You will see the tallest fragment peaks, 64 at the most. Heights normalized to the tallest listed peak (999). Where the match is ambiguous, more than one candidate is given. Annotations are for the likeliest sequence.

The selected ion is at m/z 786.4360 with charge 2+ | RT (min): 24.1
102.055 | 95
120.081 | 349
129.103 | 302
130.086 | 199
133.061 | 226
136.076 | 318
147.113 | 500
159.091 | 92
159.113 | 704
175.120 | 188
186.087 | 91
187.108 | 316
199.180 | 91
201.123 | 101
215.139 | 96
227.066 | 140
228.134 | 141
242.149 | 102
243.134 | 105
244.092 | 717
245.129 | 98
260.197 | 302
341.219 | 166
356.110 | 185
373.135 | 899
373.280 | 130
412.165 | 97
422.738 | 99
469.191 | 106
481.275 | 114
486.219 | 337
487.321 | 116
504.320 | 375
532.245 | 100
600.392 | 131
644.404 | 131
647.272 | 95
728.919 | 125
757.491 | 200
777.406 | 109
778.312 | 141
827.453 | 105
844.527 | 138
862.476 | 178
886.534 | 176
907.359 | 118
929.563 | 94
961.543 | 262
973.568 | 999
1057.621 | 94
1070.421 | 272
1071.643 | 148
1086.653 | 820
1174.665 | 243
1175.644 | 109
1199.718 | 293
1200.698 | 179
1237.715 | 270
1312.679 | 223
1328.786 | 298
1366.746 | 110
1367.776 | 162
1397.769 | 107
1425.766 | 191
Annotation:
y(1) +K: 147.113
y(2) +L: 260.197
y(3) +L: 373.280
y(5) +RD: 644.404
y(6) +I: 757.491
y(7) +E: 886.534
y(8) +S: 973.568
y(9) +L: 1086.653
y(11) +EL: 1328.786
y(12)^2 +Q: 728.919
b(2) +DQ: 244.092
b(3) +E: 373.135
b(4) +L: 486.219
b(11): 1312.679
b(12) +L: 1425.766
y(1)-18: 129.103
y(1)-17: 130.086
b(2)-17: 227.066
b(3)-17: 356.110
b(4)-17: 469.191
a(12): 1397.769
int(LS): 201.123
int(EL-28): 215.139
int(EL): 243.134
Imm-E: 102.055
Candidate: DQELLSEIRDLLK
Probability: 99%
Mass error: +0.5 ppm | Backbone bonds with an ion: 11 of 12 | Organism: Vibrio cholerae
Further peaks fit a co-eluting peptide: ADGWAVGFNLGTVYEMDENNR [z=3] - y(1) 175.120, y(4) 532.245, y(5) 647.272, y(6) 778.312, y(7) 907.359, y(8) 1070.421

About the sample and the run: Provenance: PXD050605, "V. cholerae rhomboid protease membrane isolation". Organism(s): Vibrio cholerae O1 biovar El Tor str. N16961. Sample conditions: strain: N16961; material: membrane fraction; fraction: gel band 10. Proteins were cut into peptides with trypsin. The mass spectrometer was Orbitrap Fusion Lumos.